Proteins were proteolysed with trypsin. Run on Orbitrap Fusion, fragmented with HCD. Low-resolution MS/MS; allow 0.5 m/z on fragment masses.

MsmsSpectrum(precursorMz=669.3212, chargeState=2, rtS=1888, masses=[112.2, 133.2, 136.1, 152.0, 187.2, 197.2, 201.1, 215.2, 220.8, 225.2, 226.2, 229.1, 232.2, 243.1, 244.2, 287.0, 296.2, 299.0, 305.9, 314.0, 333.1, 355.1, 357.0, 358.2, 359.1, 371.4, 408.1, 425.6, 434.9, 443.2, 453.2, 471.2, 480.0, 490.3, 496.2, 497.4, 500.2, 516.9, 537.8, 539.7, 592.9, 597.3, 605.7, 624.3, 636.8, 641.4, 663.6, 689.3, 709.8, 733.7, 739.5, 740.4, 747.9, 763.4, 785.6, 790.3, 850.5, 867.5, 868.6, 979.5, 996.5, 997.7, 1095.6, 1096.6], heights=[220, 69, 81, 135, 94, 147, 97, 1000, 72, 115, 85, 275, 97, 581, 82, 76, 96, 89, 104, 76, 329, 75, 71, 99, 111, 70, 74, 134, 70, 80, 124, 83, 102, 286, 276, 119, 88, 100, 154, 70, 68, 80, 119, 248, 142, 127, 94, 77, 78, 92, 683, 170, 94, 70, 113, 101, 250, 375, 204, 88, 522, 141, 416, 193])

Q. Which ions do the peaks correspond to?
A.
232.2: y2
333.1: y3
496.2: y4
624.3: y5
739.5: y6
867.5: y7
996.5: y8
1095.6: y9
243.1: b2
471.2: b4
225.2: b2-H2O
453.2: b4-H2O
215.2: a2
443.2: a4
136.1: imm(Y)
497.4: y4 iso1
740.4: y6 iso1
868.6: y7 iso1
997.7: y8 iso1
1096.6: y9 iso1

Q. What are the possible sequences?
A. EIVEQDQYTGR
Confidence: 0.99

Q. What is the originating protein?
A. RND efflux transporter, MFP subunit (TK0001_0802, A0A1P8QN76), residues 46 to 56; number of other genes with the same peptide: 2.